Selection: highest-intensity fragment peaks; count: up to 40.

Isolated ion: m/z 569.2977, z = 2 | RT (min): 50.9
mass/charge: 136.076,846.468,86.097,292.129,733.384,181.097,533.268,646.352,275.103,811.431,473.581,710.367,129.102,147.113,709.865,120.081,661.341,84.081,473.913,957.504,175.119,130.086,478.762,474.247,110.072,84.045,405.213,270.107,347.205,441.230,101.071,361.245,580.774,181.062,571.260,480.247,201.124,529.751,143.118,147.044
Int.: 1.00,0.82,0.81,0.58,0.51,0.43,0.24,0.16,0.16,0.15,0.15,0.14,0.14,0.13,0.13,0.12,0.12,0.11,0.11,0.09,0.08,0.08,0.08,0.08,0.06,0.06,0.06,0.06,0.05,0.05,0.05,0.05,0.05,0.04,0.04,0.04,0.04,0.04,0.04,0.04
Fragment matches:
y(1)	175.119
y(3)	347.205
y(5)	533.268
y(6)	646.352
y(7)	733.384
y(8)	846.468
b(2)	292.129
b(3)	405.213
y(9)-17	957.504
y(9)-18^2+	478.762
b(2)-17	275.103
int. LS	201.124
E-18 immonium	84.045
L/I immonium	86.097
Q immonium	101.071
Y immonium	136.076
Assignment: YQLSLGETAR - 99%
Mods: none
Chemical formula: C49H80N14O17
Calculated monoisotopic mass: 1136.5826 Da
Precursor mass error: -1.5 ppm
Matched intensity: 67%
Cleavages seen: 6 of 9
Observed mass: 1136.581 Da

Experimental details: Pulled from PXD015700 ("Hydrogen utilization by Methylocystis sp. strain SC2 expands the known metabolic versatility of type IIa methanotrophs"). Sample source (organism): Methylocystis hydrogenophila. Sample details: strain: SC2; material: cells. Proteins were cut into peptides with trypsin. Instrument = Q Exactive.